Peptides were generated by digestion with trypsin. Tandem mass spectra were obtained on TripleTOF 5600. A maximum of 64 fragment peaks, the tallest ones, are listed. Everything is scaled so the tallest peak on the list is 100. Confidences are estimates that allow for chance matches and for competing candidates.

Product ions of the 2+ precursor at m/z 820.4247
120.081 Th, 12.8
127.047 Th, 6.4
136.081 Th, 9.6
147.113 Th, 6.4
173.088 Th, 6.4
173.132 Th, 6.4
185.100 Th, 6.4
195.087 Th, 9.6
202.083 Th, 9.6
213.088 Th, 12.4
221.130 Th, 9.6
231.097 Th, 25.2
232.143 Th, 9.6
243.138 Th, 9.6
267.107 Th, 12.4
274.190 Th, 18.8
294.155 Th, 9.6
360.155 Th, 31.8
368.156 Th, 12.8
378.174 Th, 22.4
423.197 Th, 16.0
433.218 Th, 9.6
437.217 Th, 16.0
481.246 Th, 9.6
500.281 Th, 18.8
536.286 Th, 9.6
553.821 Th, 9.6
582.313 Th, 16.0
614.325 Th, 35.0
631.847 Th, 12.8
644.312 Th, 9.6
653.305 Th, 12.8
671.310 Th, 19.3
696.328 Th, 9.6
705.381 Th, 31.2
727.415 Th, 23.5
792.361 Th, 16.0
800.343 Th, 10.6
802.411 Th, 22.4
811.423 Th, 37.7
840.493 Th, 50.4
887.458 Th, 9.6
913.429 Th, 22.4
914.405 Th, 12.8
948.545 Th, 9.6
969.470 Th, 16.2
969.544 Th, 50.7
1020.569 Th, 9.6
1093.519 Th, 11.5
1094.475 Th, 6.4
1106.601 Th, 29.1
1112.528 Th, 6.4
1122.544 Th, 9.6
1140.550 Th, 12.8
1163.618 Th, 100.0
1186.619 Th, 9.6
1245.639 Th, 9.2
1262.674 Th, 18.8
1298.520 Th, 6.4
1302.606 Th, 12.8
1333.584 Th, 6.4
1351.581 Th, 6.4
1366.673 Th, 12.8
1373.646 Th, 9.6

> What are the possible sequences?
ETFVGHELINPEVR
Probability correct: 0.99

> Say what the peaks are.
y10 (1163.618), y8 (969.544), y7 (840.493), p-H2O(2+) (811.423), y5 (614.325), b3-H2O (360.155), y12(2+) (705.381), y9 (1106.601), b2 (231.097), y6 (727.415), b8 (913.429), b6 (671.310), y2 (274.190), y4 (500.281), y11 (1262.674), internal VGHE (423.197), internal GHEL (437.217), y10(2+) (582.313), F immonium (120.081), y11(2+) (631.847), b6-H2O (653.305), b10 (1140.550), b12 (1366.673), b2-H2O (213.088), internal HE (267.107), b7 (800.343), internal GH (195.087), internal VGH (294.155), b10-H2O (1122.544), y11-NH3 (1245.639)

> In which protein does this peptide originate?
Actin-like protein 7A (ACTL7A, A0A8D1FNL3), residues 119 to 132.

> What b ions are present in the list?
b2, b6, b7, b8, b10 and b12.

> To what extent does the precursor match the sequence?
Error in ppm: -1.1 (calculated m/z 820.4256).

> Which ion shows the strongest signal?
The ion at m/z 1163.618 is y10, corresponding to the last 10 residues (GHELINPEVR), charge 1+.